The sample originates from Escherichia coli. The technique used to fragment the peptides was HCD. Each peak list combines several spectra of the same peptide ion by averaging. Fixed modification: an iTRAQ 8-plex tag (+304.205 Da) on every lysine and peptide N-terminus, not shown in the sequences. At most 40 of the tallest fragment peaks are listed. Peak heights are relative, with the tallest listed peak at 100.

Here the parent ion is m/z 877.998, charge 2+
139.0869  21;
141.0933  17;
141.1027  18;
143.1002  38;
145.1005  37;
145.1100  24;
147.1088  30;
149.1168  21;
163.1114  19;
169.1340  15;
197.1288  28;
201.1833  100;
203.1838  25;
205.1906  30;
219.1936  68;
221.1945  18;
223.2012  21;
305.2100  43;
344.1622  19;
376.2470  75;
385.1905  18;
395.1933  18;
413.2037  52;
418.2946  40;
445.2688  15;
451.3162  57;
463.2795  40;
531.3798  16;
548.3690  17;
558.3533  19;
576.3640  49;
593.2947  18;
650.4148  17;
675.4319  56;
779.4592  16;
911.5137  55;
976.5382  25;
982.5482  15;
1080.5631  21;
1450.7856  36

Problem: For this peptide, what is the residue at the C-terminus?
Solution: K = lysine.

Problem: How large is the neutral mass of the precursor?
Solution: (m/z − 1.00728) × 2 = 1753.981 Da.

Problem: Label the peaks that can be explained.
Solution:
451.3162,y1 +K
650.4148,y3 +AQ
779.4592,y4 +E
1080.5631,y6 +WD
376.2470,b1 +A
463.2795,b2 +S
576.3640,b3 +L
675.4319,b4 +V
976.5382,b6 +WD
445.2688,b2-H2O
558.3533,b3-H2O
548.3690,a3
305.2100,intact tag

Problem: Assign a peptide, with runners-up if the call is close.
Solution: ASLVWDEAQK (confidence 99%)

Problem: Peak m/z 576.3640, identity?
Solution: The peak at m/z 576.3640 is assigned to b3, which represents the first 3 residues (ASL), charge 1+.

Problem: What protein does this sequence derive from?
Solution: Catalase HPII (katE, P21179), residues 300 to 309.

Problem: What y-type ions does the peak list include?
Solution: y1, y3, y4 and y6.

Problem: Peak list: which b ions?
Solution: b1, b2, b3, b4 and b6.